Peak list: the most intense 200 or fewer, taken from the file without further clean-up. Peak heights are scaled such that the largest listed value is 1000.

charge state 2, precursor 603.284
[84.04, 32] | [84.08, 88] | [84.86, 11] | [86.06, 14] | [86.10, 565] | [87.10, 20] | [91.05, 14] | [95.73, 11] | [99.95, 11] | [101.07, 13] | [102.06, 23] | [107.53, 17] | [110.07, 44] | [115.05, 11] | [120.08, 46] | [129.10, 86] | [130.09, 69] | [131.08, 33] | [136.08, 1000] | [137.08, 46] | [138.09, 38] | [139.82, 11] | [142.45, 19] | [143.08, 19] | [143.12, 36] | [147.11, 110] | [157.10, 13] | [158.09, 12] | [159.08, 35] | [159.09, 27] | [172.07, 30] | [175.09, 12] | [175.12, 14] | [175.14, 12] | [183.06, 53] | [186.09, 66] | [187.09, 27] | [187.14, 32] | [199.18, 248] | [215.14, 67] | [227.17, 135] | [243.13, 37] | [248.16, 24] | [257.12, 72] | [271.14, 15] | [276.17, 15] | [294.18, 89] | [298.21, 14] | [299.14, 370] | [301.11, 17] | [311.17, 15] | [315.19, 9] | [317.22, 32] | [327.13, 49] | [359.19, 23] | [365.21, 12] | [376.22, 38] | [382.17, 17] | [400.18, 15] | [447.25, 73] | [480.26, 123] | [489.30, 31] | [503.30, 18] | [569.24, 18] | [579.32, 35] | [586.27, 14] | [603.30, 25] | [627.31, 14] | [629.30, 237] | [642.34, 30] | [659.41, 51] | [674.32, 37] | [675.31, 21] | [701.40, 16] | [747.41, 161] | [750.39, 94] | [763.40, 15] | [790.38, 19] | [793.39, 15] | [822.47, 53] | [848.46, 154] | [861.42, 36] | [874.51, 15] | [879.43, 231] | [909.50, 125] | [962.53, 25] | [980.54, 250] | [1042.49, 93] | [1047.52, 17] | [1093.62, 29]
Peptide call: YYEGNVWFK
How sure: 0.99
Other contenders: none
Mods: none | Monoisotopic mass: 1204.5553 Da | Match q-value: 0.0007 | Precursor neutral mass: 1204.553 Da | Order not shown by the fragments: G4-N5
Identified fragments:
84.04 → imm. E-H2O
84.08 → imm. K-NH3
102.06 → imm. E
120.08 → imm. F
129.10 → y1-H2O
130.09 → y1-NH3
136.08 → imm. Y
137.08 → imm. Y isotope
147.11 → y1
159.09 → imm. W
271.14 → int GNV
276.17 → y2-H2O
294.18 → y2
299.14 → a2
301.11 → int EGN
327.13 → b2
400.18 → int EGNV
480.26 → y3
579.32 → y4
750.39 → y6
861.42 → y7-H2O
879.43 → y7
1042.49 → y8

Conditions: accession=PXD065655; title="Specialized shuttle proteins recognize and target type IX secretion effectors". The specimen is from Flavobacterium johnsoniae. The sample: strain: CJ1827 (streptomycin-resistant derivative of ATCC 17061); material: cell lysate; medium: Casitone Yeast Extract (CYE); extract: anti-GFP co-immunoprecipitation after DSSO cross-linking. Proteolysis was carried out with trypsin. Spectra were acquired on Q Exactive Plus. Peaks come from MaxQuant's processed lists, in which most multiply charged fragments are given as 1+.